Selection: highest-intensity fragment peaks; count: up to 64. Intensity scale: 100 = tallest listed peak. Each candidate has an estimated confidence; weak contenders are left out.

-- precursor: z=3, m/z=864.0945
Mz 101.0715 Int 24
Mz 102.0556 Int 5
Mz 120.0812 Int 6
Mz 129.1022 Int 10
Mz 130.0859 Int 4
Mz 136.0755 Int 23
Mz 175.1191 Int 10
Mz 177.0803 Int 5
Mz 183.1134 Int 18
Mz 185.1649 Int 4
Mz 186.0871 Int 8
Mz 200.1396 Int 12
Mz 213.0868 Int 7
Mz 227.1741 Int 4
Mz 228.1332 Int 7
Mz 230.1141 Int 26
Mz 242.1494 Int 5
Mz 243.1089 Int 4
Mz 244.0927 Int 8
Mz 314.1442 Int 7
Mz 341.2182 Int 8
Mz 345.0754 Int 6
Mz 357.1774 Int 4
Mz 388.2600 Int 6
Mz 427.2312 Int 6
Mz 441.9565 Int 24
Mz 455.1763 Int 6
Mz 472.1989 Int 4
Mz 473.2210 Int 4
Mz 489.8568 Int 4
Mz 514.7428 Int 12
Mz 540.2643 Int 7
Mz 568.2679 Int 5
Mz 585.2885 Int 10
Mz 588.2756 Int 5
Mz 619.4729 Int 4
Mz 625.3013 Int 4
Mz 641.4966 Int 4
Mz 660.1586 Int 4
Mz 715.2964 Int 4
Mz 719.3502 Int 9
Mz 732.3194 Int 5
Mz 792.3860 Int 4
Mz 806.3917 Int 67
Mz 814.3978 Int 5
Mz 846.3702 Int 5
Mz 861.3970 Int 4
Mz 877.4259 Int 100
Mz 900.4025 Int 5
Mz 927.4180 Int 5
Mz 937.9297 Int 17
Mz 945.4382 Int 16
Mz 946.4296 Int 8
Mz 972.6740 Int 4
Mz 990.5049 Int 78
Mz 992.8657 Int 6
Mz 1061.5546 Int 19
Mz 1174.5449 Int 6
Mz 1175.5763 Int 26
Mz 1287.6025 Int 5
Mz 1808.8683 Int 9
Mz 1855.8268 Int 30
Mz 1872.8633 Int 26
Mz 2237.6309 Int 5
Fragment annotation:
388.2600 → y3 +QIK
719.3502 → y6 +TDD
806.3917 → y7 +S
877.4259 → y8 +A
990.5049 → y9 +L
1061.5546 → y10 +A
1175.5763 → y11 +N
228.1332 → b2 +QV
357.1774 → b3 +E
472.1989 → b4 +D
585.2885 → b5 +I
732.3194 → b6 +M[+15.9949]
846.3702 → b7 +N
945.4382 → b8 +V
1174.5449 → b10 +TQ
1287.6025 → b11 +I
129.1022 → y1-H2O
130.0859 → y1-NH3
455.1763 → b4-NH3
568.2679 → b5-NH3
715.2964 → b6-NH3
927.4180 → b8-H2O
101.0715 → a1
200.1396 → a2
186.0871 → NA internal
230.1141 → TQ internal
242.1494 → QI internal
243.1089 → QN internal
244.0927 → DQ internal
314.1442 → QNA internal
427.2312 → IQNA internal
102.0556 → immonium E
Likeliest peptide: QVEDIM[+15.9949]NVTQIQNALASTDDQIK, near certain, 99%
Modifications: oxidation on M6
Molecular formula: C107H180N30O42S
Calculated monoisotopic mass: 2589.2592 Da
Cleavages seen: 16 of 22
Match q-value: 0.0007
Protein match: 73 kDa paraflagellar rod protein (PFRC, Q26789)
Precursor neutral mass: 2589.262 Da
Residues the ladder does not order: Q1-V2, T9-Q10, T18-D20, Q21-K23

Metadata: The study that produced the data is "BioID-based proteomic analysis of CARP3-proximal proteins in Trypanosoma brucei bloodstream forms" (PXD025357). Taxonomy: Trypanosoma brucei. Sample conditions: material: cells; time: bloodstream form. Enzyme: trypsin. MS used: Q Exactive. Charge deconvolution was applied to those fragments whose charge was readable.